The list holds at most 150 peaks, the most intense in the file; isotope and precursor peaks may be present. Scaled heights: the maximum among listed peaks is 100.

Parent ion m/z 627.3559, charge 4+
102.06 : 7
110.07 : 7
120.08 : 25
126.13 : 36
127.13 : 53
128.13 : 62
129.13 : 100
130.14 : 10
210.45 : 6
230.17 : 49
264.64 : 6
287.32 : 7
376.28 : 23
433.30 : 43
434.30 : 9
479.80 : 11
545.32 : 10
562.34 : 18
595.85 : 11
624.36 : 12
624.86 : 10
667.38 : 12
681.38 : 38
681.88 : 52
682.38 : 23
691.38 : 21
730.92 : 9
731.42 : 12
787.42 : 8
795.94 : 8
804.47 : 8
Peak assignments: [(376.28, "y1 +K(tmt)"), (433.30, "y2 +G"), (562.34, "y3 +E"), (691.38, "y4 +E"), (804.47, "y5 +L"), (479.80, "b4++"), (545.32, "b5++ +M"), (595.85, "b6++ +T"), (624.36, "b7++ +G"), (681.38, "b8++ +N"), (730.92, "b9++ +V"), (102.06, "imm E"), (230.17, "intact tag"), (126.13, "reporter ion"), (127.13, "reporter ion"), (128.13, "reporter ion"), (129.13, "reporter ion"), (130.14, "reporter ion"), (434.30, "y2 iso1"), (624.86, "b7++ iso1"), (681.88, "b8++ iso1"), (682.38, "b8++ iso2"), (731.42, "b9++ iso1")]
Top hit: (tmt)-K(tmt)LEEMTGNVELLEEGK(tmt)
Conf.: 0.99
Other contenders: none close
Modifications: a TMT 6/10/11-plex tag on the N-terminus, a TMT 6/10/11-plex tag on K1 and a TMT 6/10/11-plex tag on K16
Monoisotopic mass: 2505.3969 Da
Precursor error: -0.9 ppm
From protein: Myosin-11a isoform X1 (myh11a, A0A8M9QFE6)
Position in protein: 1386-1401
Taxon: Danio rerio
Order not shown by the fragments: K1-E4, E10-L11

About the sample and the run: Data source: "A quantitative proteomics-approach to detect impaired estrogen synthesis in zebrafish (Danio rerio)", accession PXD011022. Organism of origin: Danio rerio. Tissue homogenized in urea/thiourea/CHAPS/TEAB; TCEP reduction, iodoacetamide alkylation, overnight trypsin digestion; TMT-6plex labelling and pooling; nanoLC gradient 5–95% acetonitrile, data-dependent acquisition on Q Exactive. Recorded for this sample: material: testis; time: 21 days exposure. Peptides were generated by digestion with trypsin. Source instrument: Q Exactive.